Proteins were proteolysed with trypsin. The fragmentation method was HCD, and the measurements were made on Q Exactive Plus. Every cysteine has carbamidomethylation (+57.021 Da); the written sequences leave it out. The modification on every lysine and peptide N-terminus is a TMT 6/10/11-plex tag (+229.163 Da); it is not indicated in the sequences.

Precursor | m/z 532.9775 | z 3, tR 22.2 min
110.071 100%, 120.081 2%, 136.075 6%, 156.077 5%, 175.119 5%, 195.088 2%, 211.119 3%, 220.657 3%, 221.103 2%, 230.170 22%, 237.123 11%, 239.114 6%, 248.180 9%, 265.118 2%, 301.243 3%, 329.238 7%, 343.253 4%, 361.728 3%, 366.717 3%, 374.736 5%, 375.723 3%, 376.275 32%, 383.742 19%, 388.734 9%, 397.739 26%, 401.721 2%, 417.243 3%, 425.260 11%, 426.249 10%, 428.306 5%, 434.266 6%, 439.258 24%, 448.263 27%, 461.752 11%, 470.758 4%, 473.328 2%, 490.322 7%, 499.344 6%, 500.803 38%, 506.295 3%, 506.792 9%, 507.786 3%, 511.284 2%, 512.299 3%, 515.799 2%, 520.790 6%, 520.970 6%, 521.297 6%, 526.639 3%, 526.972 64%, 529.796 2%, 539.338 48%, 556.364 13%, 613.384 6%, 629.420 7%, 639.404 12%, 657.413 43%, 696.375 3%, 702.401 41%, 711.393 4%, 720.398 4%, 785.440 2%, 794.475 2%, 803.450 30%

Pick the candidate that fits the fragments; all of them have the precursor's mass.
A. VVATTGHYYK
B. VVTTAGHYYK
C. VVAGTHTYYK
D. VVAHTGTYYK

Answer: C
b and y ions matched in the spectrum: 8 for A, 7 for B, 14 for C and 11 for D.

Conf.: 99%
Labelled peaks:
  110.071 immonium H
  136.075 immonium Y
  211.119 internal TH-CO
  221.103 internal TH-H2O
  230.170 intact tag
  237.123 internal TY-CO
  239.114 internal TH
  265.118 internal TY
  301.243 a1
  329.238 b1
  376.275 y1
  388.734 b6-H2O++
  397.739 b6++
  428.306 b2
  439.258 b7-H2O++
  448.263 b7++
  461.752 y5-H2O++
  470.758 y5++
  499.344 b3
  520.790 b8-H2O++
  526.972 p-H2O+++
  529.796 b8++
  539.338 y2
  556.364 b4
  629.420 a5
  639.404 b5-H2O
  657.413 b5
  702.401 y3
  785.440 y4-H2O
  794.475 b6
  803.450 y4